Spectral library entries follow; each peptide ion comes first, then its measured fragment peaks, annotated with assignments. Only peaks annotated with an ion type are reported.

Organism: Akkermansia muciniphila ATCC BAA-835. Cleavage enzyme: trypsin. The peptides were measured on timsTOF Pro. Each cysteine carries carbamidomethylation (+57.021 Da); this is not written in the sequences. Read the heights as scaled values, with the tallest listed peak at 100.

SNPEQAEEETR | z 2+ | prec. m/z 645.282
355.162 7 PEQ internal, 405.214 3 y3, 411.150 4 b4-NH3, 428.177 2 b4, 534.249 3 y4, 536.233 10 y9-NH3++,
539.206 3 b5-NH3, 544.744 100 y9++, 556.228 4 b5, 601.771 3 y10++, 609.260 4 b6-H2O, 636.768 7 precursor-NH3++,
663.288 14 y5, 734.329 19 y6, 845.350 3 y7-NH3, 862.388 16 y7, 974.409 2 y8-NH3, 991.427 9 y8,
1088.479 6 y9, 1089.478 7 y9 isotope
Match probability: 0.99